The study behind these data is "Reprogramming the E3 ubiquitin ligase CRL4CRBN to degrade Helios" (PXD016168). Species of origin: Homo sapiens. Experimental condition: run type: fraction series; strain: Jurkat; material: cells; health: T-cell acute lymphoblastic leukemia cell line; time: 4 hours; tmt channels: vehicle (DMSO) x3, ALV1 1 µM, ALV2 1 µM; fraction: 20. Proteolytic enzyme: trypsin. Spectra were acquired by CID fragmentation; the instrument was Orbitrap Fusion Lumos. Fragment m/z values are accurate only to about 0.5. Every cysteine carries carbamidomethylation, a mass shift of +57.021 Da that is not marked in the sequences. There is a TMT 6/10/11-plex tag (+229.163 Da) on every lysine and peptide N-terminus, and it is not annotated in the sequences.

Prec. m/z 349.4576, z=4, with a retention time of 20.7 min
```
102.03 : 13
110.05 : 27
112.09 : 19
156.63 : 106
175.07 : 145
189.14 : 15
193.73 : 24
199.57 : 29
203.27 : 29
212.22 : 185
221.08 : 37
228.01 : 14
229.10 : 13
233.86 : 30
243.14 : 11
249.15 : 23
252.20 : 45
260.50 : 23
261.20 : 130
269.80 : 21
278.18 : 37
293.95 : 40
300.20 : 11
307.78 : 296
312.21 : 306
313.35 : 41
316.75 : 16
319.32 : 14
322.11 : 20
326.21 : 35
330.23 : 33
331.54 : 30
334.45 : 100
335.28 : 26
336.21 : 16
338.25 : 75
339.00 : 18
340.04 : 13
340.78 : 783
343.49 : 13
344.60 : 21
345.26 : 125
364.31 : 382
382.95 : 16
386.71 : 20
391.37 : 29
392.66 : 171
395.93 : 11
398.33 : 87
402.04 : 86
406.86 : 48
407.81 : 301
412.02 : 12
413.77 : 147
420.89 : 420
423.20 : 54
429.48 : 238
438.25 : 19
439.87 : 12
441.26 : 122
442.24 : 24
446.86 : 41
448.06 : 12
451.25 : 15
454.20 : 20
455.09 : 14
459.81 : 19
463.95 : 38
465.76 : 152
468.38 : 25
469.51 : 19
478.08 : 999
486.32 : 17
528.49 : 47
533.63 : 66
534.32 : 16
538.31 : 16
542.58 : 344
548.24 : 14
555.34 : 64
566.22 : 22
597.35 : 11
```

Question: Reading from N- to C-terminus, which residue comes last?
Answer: R, arginine.

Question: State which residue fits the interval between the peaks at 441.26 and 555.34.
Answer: Here the gap is 114.08, a match for asparagine (N) with its residue mass of 114.04.

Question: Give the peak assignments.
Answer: 175.07 -> y1 +R, 312.21 -> y2 +H, 156.63 -> y2²⁺, 441.26 -> y3 +E, 555.34 -> y4 +N, 278.18 -> y4²⁺, 391.37 -> y6²⁺ +IL, 261.20 -> y6³⁺, 307.78 -> b3²⁺ +RVE, 364.31 -> b4²⁺ +I, 420.89 -> b5²⁺ +L, 478.08 -> b6²⁺ +N, 542.58 -> b7²⁺ +E, 407.81 -> b8³⁺ +H, 423.20 -> y3-H2O, 468.38 -> b2-NH3, 345.26 -> precursor-H2O⁴⁺, 110.05 -> imm(H), 442.24 -> y3+i

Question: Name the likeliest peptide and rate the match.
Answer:
* RVEILNEHR (confidence 99%)

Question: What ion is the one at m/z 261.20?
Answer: The peak at m/z 261.20 belongs to y6³⁺, i.e. the last 6 residues (ILNEHR), charge 3+.

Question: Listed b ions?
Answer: b3, b4, b5, b6, b7 and b8.

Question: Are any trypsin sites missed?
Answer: Uncut after R1; total 1.

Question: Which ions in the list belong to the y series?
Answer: y1, y2, y3, y4 and y6.